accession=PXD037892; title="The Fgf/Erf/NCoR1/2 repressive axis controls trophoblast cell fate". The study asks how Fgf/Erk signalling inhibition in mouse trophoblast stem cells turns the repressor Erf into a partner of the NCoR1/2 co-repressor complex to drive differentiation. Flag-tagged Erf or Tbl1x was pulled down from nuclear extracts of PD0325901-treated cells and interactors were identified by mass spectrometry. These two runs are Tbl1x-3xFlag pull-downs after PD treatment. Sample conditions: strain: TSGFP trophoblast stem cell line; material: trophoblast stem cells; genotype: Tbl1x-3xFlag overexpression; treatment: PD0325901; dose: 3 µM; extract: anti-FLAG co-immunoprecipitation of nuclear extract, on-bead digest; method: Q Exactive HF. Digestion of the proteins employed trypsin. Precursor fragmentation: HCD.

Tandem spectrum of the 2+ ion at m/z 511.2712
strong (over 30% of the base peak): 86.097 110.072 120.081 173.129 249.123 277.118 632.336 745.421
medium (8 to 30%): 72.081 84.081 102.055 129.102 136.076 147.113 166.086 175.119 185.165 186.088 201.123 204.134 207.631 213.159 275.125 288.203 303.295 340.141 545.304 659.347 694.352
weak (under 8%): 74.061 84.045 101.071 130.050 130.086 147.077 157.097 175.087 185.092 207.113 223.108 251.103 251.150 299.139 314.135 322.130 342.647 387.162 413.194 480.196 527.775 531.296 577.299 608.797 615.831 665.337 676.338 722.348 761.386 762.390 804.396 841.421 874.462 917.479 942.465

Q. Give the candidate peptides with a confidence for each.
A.
1) FELSGNQVK [0.99]

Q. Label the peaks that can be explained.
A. [(72.081, "immonium V"), (84.045, "immonium E-H2O"), (84.081, "immonium K-NH3"), (86.097, "immonium L/I"), (101.071, "immonium Q"), (102.055, "immonium E"), (120.081, "immonium F"), (129.102, "y1-H2O"), (130.086, "y1-NH3"), (147.113, "y1"), (173.129, "int. LS-CO"), (201.123, "int. LS"), (249.123, "a2"), (277.118, "b2"), (387.162, "int. SGNQ"), (545.304, "y5"), (632.336, "y6"), (745.421, "y7"), (874.462, "y8")]